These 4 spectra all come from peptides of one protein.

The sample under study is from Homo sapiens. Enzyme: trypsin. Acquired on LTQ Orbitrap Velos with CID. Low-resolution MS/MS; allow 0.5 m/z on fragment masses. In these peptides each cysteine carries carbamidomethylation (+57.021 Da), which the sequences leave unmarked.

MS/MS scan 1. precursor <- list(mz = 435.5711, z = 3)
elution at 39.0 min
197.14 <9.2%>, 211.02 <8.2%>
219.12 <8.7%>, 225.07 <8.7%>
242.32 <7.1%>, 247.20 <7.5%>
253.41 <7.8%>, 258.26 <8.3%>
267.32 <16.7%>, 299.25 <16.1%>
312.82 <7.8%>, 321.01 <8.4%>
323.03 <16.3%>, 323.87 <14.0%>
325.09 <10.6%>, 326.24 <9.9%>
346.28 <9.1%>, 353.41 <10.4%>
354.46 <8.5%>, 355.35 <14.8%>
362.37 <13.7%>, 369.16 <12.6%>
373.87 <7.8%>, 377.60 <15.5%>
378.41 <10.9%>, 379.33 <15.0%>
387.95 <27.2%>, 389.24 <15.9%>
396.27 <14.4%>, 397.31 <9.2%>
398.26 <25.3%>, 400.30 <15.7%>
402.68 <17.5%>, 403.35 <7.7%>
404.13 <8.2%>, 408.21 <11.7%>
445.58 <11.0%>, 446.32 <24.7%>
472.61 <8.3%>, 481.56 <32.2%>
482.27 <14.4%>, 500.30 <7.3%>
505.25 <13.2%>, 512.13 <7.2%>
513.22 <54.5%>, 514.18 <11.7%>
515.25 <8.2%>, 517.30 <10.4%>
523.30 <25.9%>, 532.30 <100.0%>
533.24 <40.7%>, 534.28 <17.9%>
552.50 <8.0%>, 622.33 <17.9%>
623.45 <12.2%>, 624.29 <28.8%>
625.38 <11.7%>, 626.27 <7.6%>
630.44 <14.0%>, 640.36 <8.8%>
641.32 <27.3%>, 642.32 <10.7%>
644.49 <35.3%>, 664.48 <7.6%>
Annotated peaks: y2 = 299.25, y3 = 398.26, y4 = 513.22, y5 = 641.32, y7++ = 446.32, y8++ = 481.56, y9++ = 532.30, b2 = 242.32, b6 = 664.48, y4 iso1 = 514.18, y5 iso1 = 642.32
Candidate: QLTAHLQDVNR(+10)
Confidence: 99%

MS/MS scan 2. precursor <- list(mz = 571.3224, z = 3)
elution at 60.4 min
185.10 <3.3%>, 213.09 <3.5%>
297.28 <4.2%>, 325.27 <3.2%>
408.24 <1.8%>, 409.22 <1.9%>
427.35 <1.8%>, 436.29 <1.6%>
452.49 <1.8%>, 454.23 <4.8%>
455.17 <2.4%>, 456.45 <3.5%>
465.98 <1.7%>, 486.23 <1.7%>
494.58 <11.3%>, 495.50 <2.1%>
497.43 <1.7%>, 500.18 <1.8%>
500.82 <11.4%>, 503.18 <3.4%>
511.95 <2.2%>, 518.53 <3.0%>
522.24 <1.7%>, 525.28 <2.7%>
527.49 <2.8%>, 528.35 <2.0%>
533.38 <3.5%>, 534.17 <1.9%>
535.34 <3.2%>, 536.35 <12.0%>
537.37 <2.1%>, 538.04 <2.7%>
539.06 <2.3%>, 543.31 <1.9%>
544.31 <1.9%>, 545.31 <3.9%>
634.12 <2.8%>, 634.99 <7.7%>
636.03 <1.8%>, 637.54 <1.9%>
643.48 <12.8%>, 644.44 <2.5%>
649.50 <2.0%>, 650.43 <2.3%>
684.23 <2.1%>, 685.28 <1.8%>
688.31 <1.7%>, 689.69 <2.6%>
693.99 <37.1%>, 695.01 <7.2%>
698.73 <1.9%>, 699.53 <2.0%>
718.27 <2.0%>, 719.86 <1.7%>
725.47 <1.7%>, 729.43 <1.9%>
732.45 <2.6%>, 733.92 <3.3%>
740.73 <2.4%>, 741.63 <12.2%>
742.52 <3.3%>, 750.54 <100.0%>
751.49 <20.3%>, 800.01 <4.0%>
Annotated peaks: y5 = 650.43, y11++ = 693.99, y12++ = 750.54, y12+++ = 500.82, y13++ = 800.01, b2 = 213.09, y12-H2O++ = 741.63, y10++ or b11-H2O++ = 643.48
Candidate: LVLTQEQLHQLHSR(+10)
Confidence: 99%

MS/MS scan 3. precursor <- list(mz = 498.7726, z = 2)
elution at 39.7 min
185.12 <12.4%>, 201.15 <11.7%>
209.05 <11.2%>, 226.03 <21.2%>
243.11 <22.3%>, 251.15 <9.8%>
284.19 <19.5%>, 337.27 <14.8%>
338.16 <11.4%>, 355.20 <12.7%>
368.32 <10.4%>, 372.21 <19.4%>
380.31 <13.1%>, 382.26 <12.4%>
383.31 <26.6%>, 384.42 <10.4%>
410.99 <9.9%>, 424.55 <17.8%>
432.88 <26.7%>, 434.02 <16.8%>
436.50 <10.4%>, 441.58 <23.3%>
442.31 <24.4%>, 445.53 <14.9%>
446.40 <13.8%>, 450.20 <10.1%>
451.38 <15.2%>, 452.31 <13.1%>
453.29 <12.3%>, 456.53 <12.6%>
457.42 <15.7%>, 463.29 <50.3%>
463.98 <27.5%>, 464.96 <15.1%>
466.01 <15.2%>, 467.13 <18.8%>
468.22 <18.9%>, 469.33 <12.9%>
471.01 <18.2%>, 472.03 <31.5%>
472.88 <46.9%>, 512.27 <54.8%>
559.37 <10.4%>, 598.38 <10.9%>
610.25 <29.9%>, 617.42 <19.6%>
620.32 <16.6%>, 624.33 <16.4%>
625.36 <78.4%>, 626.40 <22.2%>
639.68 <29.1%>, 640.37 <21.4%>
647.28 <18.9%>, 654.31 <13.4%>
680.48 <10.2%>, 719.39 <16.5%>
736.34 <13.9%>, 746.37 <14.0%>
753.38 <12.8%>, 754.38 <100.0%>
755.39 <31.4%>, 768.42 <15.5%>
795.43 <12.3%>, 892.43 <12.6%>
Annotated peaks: y1 = 185.12, y2 = 284.19, y3 = 383.31, y4 = 512.27, y5 = 625.36, y6 = 754.38, b2 = 243.11, b3 = 372.21, b2-NH3 = 226.03, b3-NH3 = 355.20, b4-NH3 = 468.22, b7-NH3 = 795.43, y5 iso1 = 626.40, y6 iso1 = 755.39
Candidate: NQELEVVR(+10)
Confidence: 99%

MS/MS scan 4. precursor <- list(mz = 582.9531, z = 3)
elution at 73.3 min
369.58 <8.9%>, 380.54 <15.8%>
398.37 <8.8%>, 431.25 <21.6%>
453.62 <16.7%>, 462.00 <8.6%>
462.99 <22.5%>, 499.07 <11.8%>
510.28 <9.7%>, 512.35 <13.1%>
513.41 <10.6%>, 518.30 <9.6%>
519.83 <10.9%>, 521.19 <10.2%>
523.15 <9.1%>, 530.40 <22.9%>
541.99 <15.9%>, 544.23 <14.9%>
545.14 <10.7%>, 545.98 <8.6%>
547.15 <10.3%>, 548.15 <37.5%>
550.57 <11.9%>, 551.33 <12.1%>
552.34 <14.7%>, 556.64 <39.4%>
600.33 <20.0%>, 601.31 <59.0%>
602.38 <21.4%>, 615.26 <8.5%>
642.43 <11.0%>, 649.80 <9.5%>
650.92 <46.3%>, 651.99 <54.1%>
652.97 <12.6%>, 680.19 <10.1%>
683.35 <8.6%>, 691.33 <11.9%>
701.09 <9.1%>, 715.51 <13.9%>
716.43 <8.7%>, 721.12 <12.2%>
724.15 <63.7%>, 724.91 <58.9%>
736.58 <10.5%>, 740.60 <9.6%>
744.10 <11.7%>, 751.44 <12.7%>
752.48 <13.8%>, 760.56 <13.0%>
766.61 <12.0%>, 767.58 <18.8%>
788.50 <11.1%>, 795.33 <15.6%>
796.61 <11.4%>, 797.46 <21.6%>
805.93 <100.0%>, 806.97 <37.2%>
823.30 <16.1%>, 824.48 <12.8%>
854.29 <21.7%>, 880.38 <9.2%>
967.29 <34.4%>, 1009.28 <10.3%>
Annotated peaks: y3 = 431.25, y4 = 544.23, y5 = 601.31, y7 = 795.33, y7++ = 398.37, y10++ = 600.33, y11++ = 650.92, y12++ = 724.15, y13++ = 805.93, b4 = 548.15, b6 = 823.30, b8 = 1009.28
Candidate: K(+8)YFTCDEGHGIFVR(+10)
Confidence: 99%

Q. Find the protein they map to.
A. Dynactin subunit 1 (DCTN1, Q14203).

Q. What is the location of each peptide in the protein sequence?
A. KYFTCDEGHGIFVR (77-90), NQELEVVR (399-406), QLTAHLQDVNR (522-532), LVLTQEQLHQLHSR (1262-1275).

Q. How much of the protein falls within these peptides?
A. Sequence coverage: 47/1278 residues, 4%.